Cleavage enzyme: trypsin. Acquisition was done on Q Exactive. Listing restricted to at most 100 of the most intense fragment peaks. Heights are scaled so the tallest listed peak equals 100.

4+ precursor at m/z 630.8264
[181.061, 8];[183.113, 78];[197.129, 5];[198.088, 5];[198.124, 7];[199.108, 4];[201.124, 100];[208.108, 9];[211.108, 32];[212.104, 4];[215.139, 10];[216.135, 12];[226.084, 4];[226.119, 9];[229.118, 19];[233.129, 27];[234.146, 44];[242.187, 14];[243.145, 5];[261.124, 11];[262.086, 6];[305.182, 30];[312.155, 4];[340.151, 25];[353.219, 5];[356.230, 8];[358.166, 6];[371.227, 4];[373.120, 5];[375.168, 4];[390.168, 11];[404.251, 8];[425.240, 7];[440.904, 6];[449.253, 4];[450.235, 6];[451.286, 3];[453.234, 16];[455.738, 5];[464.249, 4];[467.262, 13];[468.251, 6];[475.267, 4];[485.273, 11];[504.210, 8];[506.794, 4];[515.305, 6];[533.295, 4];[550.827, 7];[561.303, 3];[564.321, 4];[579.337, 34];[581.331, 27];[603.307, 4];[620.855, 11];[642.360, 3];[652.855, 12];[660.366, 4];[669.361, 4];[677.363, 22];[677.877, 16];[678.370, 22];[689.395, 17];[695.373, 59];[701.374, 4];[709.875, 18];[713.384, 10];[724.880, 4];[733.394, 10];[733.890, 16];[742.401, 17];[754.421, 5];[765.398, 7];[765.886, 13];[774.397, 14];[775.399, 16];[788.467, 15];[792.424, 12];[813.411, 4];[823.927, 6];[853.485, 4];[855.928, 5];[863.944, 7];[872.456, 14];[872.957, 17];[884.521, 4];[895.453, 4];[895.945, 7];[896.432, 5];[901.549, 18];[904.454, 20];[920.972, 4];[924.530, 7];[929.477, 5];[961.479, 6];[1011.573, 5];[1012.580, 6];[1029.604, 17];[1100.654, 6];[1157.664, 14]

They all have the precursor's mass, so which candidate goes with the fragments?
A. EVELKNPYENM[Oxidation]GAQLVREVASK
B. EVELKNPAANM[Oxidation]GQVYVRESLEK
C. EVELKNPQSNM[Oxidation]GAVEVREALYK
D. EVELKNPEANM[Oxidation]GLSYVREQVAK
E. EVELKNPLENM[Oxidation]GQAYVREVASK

A (EVELKNPYENM[Oxidation]GAQLVREVASK). How many b and y ions does each candidate match? 23 for A, 7 for B, 7 for C, 8 for D and 13 for E.

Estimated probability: 0.99
Peak annotations: 201.124 = a2+ | 695.373 = b6-H2O+ | 234.146 = y2+ | 579.337 = y11++ | 211.108 = b2-H2O+ | 305.182 = y3+ | 581.331 = b5-H2O+ | 233.129 = PY-CO internal | 340.151 = b3-H2O+ | 904.454 = y16++ | 229.118 = b2+ | 709.875 = y13++ | 901.549 = y8+ | 742.401 = y14-CH4SO++ | 1029.604 = y9+ | 872.957 = y16-CH4SO++ 13C | 689.395 = y6+ | 453.234 = b4-H2O+ | 677.877 = y13-CH4SO++ | 788.467 = y7+ | 1157.664 = y11+ | 872.456 = y16-CH4SO++ | 774.397 = y14++ | 242.187 = LK internal | 765.886 = y14-NH3++ | 792.424 = b7-H2O+ | 216.135 = y2-H2O+ | 652.855 = y12++ | 485.273 = ELKN internal | 261.124 = PY internal | 390.168 = PYE internal | 620.855 = y12-CH4SO++ | 713.384 = b6+ | 404.251 = y4+ | 504.210 = NPYE internal | 356.230 = LKN internal | 765.398 = y14-H2O++ | 550.827 = y10++ | 895.945 = y16-NH3++ | 515.305 = y9++ | 961.479 = y17++ | 262.086 = NM[Oxidation] internal | 823.927 = y15-CH4SO++ | 358.166 = b3+ | 1012.580 = y9-NH3+ | 1100.654 = y10+ | 353.219 = ELK-H2O internal | 243.145 = KN internal | 855.928 = y15++ | 929.477 = y17-CH4SO++ | 375.168 = NPY internal | 533.295 = y5+ | 506.794 = y9-NH3++ | 212.104 = NP internal | 603.307 = y16+++ | 895.453 = y16-H2O++ | 371.227 = ELK internal | 884.521 = y8-NH3+